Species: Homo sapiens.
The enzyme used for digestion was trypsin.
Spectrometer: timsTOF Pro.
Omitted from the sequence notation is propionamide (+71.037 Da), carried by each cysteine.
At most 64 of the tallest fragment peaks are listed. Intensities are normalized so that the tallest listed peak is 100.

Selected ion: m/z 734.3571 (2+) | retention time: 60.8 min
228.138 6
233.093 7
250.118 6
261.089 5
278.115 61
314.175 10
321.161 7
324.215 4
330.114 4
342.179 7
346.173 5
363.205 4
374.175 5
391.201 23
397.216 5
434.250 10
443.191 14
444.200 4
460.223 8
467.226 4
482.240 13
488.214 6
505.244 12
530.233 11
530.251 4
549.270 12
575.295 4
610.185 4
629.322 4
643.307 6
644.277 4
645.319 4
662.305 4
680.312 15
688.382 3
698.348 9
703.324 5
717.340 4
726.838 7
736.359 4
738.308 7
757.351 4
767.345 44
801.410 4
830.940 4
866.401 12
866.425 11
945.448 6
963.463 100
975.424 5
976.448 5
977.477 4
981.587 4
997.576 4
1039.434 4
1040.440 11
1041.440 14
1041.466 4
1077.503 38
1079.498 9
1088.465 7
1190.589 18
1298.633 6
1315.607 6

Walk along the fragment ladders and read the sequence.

Precursor record: m/z 734.3571 | charge 2+ | neutral mass 1466.700 Da.

y-ion series, C-terminus onward, starting at 19.018 (water plus a proton):
y2 321.161: +302.143 = a mass that would fit C(+71.04) + K
y3 434.250: +113.089 = L/I
y4 549.270: +115.020 = D
y5 680.312: +131.042 = M
y6 767.345: +87.033 = S
y7 866.401: +99.056 = V
y8 963.463: +97.062 = P
y9 1077.503: +114.040 = N
y10 1190.589: +113.086 = L/I
Going from the last y ion to the whole peptide (MH+): 277.12 = a mass that would fit N + Y

Series: b; read from: N-terminus; start: a proton (1.007):
b2 278.115: +277.108 = a mass that would fit N + Y
b3 391.201: +113.086 = L/I
b4 505.244: +114.043 = N

Partial sequence: [277.108 Da]LNPVSMDL[302.143 Da]. Read L as L or I.

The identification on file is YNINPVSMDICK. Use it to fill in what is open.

YN weighs 277.106, for the gap of 277.108.
C(+71.04)K weighs 302.141, for the gap of 302.143.
The peptide's calculated mass is 1466.690 Da.

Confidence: 0.99
Peak identities:
a2	250.118
b2-NH3	261.089
b2	278.115
y2	321.161
internal NIN	342.179
a3	363.205
b3-NH3	374.175
b3	391.201
y3	434.250
y8 2+	482.240
b4-NH3	488.214
b4	505.244
internal PVSMD	530.233
y9-H2O 2+	530.251
y4	549.270
y5-H2O	662.305
y5	680.312
y6	767.345
y7	866.401
y8-H2O	945.448
y8	963.463
y9	1077.503
y10	1190.589